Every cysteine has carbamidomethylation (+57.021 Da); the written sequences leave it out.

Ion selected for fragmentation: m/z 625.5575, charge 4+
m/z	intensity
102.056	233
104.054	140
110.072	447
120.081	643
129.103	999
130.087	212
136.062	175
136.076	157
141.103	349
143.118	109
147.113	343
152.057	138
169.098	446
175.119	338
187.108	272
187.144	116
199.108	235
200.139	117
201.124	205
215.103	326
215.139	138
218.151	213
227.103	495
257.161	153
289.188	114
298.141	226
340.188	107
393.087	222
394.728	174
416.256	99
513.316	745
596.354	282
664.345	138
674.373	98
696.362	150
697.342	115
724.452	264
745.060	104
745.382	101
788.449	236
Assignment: not identified
Measured neutral mass: 2498.201 Da

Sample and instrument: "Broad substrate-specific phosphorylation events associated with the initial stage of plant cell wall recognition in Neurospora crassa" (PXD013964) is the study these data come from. The sample comes from Neurospora crassa. The sample: strain: FGSC 2489; genotype: wild type; medium: Vogel's salts, pre-grown on 2% sucrose; treatment: D-xylose; dose: 2 mM; time: 2 minute; extract: IMAC phosphopeptide enrichment. Measured on Q Exactive.